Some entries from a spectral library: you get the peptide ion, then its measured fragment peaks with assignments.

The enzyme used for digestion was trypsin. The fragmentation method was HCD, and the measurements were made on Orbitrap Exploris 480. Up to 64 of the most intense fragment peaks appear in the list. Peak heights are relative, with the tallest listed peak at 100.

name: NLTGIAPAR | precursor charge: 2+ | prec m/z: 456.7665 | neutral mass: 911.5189
mass/charge	abundance	Ion
931.510	10
808.466	16
803.413	14
733.435	17
730.408	20
694.340	8
685.397	96	y(7)
676.422	8
631.340	13
584.350	53	y(6)
534.786	7
531.277	17
527.332	8	y(5)
466.275	9
439.270	8
414.245	28	y(4)
357.174	9
345.224	7
343.209	17	y(3)
326.181	22	y(3)-NH3
270.055	6
261.155	6
250.117	7
244.165	22
229.154	67
229.124	6
228.134	31	b(2)
226.119	7
219.111	8
218.150	7
215.138	28
211.143	7
211.106	9	b(2)-NH3
205.097	6
201.123	15
200.139	100	a(2)
197.128	9
191.117	19
187.143	7
187.107	14
185.163	9
185.128	24
183.148	14
183.113	24
175.118	51	y(1)
173.128	15
171.112	8
169.133	8
169.096	8
159.091	7
159.076	6
158.092	7	y(1)-NH3
157.133	52
155.117	16
147.112	27
143.117	12
141.101	9
139.050	8
136.075	81
130.086	16
129.102	87
120.080	45
115.086	8
110.071	42
Certainty: 0.99

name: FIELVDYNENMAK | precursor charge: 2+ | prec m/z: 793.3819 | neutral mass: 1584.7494
mass/charge	abundance	Ion
1325.595	18	y(11)
1196.555	15	y(10)
1083.467	24	y(9)
1023.034	31
1022.540	18
984.397	29	y(8)
974.509	12
974.007	8
869.375	14	y(7)
845.445	7
738.392	11
706.315	12	y(6)
682.362	11
577.293	16
545.293	10
544.285	9
468.281	11
463.235	10	y(4)
439.326	7
390.198	27	b(3)
376.188	9
355.196	41
346.211	16
326.242	40
318.145	9
261.158	38	b(2)
258.143	7
247.143	18
244.090	7
243.133	19
242.112	9
233.164	87	a(2)
229.117	11
228.133	9
227.173	10
219.111	40
218.150	7	y(2)
215.138	21
213.159	28
211.143	9
204.133	10
201.122	16	y(2)-NH3
200.138	10	y(2)-H2O
199.179	7
197.127	9
191.117	36
187.139	7
187.107	68
185.163	9
183.148	8
175.118	10
173.127	9
171.112	10
169.096	8
159.091	8
159.075	7
155.081	10
147.112	18	y(1)
143.117	12
136.075	41	imm(Y)
130.085	8	y(1)-NH3
129.101	39	y(1)-H2O
120.080	100	imm(F)
110.070	12
Certainty: 0.99

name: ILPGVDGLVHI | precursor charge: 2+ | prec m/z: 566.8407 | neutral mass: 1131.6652
mass/charge	abundance	Ion
906.498	35	y(9)
854.466	5
809.445	37	y(8)
793.425	6
775.409	12
752.430	10	y(7)
690.284	5
678.350	6
653.357	17	y(6)
638.346	23
610.358	10
539.273	16
538.333	16	y(5)
511.284	10
453.752	67	y(9) 2+
397.215	8
388.206	21
385.207	6	VDGL internal
369.174	18	PGVD internal
368.228	10	y(3)
324.225	6	b(3)
286.137	7	DGL internal
283.142	5
269.159	53	y(2)
263.138	8
254.149	19	PGV internal
249.121	6
247.110	7
245.128	5
244.164	6
243.132	5
237.131	5
227.175	18	b(2)
226.154	9
217.134	5
215.138	15
211.143	11
201.122	13
199.179	64	a(2)
197.127	6
187.143	10
187.106	7
185.163	6
183.148	10
175.117	5
175.086	6
173.128	5
171.111	7
166.085	6
159.111	10
159.091	11
159.075	5
157.133	5
155.080	40
147.112	11
147.075	6
143.116	12
136.075	49
132.101	13	y(1)
130.085	5
129.101	22
127.086	6
120.080	100
110.070	55	imm(H)
Certainty: 0.99

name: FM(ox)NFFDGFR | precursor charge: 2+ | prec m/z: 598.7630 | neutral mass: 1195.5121
mass/charge	abundance	Ion
1008.570	4
985.453	4
909.320	5
902.406	30	y(7)
885.377	6	y(7)-NH3
802.432	4
793.414	9
788.364	14	y(6)
696.374	5
641.298	16	y(5)
567.256	5
494.229	8	y(4)
379.206	24	y(3)
355.234	7
295.107	9	b(2)
288.201	6
284.193	5
263.101	4
249.121	4
243.132	4
242.148	9
235.106	4
230.111	10
229.153	9
229.118	4
228.133	8
227.173	5
219.111	5
215.137	10
214.084	39
213.158	4
211.143	6
205.096	4
203.117	6
201.121	9
200.137	4
199.178	6
197.126	8
191.116	4
187.143	6
187.106	4
185.163	6
185.127	13
183.148	8
183.111	4
175.118	14	y(1)
173.127	8
173.090	4
171.111	9
169.132	6
166.085	7
159.091	10
157.132	11
147.111	10
147.075	8
143.116	11
136.074	32
133.084	4
132.100	9
130.085	7
129.101	19
129.065	4
120.080	100	imm(F)
110.070	7
Certainty: 0.99

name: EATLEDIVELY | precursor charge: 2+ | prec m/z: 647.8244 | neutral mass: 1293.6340
mass/charge	abundance	Ion
1051.552	7
871.434	8	b(8)
853.429	8	b(8)-H2O
810.398	6
772.365	21	b(7)
754.357	19	b(7)-H2O
744.369	7	a(7)
740.343	6
739.353	8
685.341	4
668.321	10
659.282	29	b(6)
643.327	7
641.272	25	b(6)-H2O
625.312	6
623.257	7
586.271	5
557.285	5
544.259	6	b(5)
539.274	6
530.244	7
526.248	13	b(5)-H2O
512.231	6
471.245	6	LEDI internal
468.243	8
459.203	12	TLED internal
457.225	9	EDIV internal
415.218	6	b(4)
397.204	19	b(4)-H2O
379.194	5
370.194	5
369.210	8
358.158	18	LED internal
355.158	19
345.247	8
344.180	5	TLE internal
330.127	4
328.185	5	DIV internal
302.133	11	b(3)
295.163	32	y(2)
284.121	12	b(3)-H2O
243.132	14	LE internal
242.149	6
229.116	18	DI internal
228.169	4
227.101	7
225.122	5	LE-H2O internal
217.153	5
215.137	36	TL internal
201.122	13	DI-CO internal
201.086	10	b(2)
197.127	9	TL-H2O internal
187.143	18	TL-CO internal
183.148	5
182.080	100	y(1)
173.127	17
173.091	9	a(2)
165.053	46
142.121	7
136.074	63	imm(Y)
132.101	7
129.101	47
120.080	20
118.085	8
Certainty: 0.99